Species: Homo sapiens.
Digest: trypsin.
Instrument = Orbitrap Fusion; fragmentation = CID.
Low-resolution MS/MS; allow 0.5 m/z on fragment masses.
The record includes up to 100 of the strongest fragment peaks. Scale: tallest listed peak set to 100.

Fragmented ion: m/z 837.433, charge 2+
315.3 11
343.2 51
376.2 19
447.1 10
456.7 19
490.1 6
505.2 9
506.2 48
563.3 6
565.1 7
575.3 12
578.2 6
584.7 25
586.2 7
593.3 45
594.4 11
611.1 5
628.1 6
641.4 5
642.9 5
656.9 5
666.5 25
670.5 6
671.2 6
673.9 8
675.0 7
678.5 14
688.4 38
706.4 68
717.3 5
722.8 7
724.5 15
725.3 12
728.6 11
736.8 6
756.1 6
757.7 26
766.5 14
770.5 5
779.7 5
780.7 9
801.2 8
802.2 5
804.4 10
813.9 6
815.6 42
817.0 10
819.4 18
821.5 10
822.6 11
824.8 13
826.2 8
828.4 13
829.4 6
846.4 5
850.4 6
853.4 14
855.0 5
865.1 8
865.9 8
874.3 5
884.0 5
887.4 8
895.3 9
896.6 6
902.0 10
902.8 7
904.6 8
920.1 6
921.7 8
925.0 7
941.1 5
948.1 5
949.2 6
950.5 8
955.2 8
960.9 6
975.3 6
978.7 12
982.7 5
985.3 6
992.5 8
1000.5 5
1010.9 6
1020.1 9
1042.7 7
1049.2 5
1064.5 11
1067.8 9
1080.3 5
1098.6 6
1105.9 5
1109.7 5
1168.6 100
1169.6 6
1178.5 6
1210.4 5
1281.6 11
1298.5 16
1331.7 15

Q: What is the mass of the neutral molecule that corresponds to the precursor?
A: 1672.851 Da, found by subtracting 1.00728 from the m/z and multiplying the difference by 2.

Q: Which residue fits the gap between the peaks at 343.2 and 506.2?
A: Between the peaks lies a gap of 163.0, matching tyrosine (Y), for which the residue mass is 163.1.

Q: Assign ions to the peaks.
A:
y1 +K[+229.1629] 376.2
y3 +FA 594.4
y5 +QM 853.4
y6 +F 1000.5
y8 +PA 1168.6
y8^2 584.7
y9 +Y 1331.7
y9^2 666.5
y10^2 +I 722.8
b3 +DNI 343.2
b4 +Y 506.2
b11 1298.5
b5-NH3 586.2
b7-NH3 804.4
a3 315.3
a5 575.3
p-H2O^2 828.4
y8 M+1 1169.6

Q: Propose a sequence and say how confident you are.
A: DNIYPAFQMFAK[+229.1629] (confidence 0.99)